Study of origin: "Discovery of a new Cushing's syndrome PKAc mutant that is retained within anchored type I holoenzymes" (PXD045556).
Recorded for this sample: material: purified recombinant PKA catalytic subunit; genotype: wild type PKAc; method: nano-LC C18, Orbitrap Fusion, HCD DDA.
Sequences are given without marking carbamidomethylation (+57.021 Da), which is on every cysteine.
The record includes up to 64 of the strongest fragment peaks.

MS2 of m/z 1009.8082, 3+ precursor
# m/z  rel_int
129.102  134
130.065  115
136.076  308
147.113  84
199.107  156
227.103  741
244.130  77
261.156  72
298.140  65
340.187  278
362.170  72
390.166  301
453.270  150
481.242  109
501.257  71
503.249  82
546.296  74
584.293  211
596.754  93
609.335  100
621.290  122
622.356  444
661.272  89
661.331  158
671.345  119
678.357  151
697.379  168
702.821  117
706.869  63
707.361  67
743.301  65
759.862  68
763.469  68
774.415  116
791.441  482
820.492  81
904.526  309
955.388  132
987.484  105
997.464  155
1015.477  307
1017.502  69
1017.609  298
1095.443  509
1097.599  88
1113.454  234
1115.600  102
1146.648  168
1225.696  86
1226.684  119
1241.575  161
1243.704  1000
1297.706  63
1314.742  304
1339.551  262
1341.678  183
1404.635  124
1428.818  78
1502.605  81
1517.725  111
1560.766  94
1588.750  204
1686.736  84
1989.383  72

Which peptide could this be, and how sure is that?
GRTWT(+79.97)LCGTPEYLAPEIILS(+79.97)KGYNK 95%

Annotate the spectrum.
ion	m/z
y1-H2O	129.10
imm Y	136.08
y1	147.11
internal TP	199.11
internal PE	227.10
y2-NH3	244.13
y2	261.16
internal APE	298.14
internal PEI	340.19
internal PEY	390.17
internal PEII	453.27
y4	481.24
b4	501.26
internal PEYL	503.25
b5-H3PO4	584.29
b10-H2O++	596.75
y5	609.34
b11-H3PO4++	621.29
y11-H3PO4++	622.36
b11-H2O++	661.27
y11++	671.35
y6-H3PO4	678.36
b6-H3PO4	697.38
b12-H3PO4++	702.82
y12++	706.87
y12++ iso1	707.36
b12-NH3++	743.30
y7-H3PO4	791.44
y8-H3PO4	904.53
b7	955.39
b9-H3PO4	1015.48
y9-H3PO4	1017.61
b9-H2O	1095.44
b9	1113.45
y10-H3PO4	1146.65
b11-H3PO4	1241.58
y11-H3PO4	1243.70
y12-H3PO4	1314.74
b11	1339.55
y11	1341.68
b12-H3PO4	1404.64
b12	1502.61
b13-H3PO4	1517.73
b14-H3PO4	1588.75
b14	1686.74